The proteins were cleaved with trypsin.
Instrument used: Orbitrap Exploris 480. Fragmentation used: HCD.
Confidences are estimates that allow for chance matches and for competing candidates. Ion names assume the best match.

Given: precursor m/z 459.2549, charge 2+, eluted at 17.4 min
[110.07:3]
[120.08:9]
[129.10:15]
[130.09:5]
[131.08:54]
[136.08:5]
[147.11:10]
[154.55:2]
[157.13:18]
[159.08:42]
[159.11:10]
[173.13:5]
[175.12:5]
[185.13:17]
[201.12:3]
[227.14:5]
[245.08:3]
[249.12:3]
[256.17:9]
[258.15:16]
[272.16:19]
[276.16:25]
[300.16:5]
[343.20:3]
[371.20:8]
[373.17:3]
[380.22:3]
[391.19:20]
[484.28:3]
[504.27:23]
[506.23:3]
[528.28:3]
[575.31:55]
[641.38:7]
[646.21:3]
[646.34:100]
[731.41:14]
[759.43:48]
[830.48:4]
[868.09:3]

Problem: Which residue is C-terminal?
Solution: The residue is lysine (K).

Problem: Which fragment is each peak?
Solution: y1 +K 147.11, y2 +E 276.16, y3 +D 391.19, y4 +L 504.27, y5 +A 575.31, y6 +A 646.34, y7 +L 759.43, y7^2 380.22, b2 +SA 159.08, b3 +L 272.16, b4 +A 343.20, y1-H2O 129.10, y1-NH3 130.09, y2-H2O 258.15, y3-H2O 373.17, a2 131.08, int AL-CO 157.13, int AL 185.13, int DE 245.08, int ALA 256.17, int ALD 300.16, int AALD 371.20

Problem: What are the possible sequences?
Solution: SALAALDEK, probability 0.99

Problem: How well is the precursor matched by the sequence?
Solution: Expected m/z 459.2506; deviation +9.5 ppm.

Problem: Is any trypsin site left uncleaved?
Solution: The peptide contains none.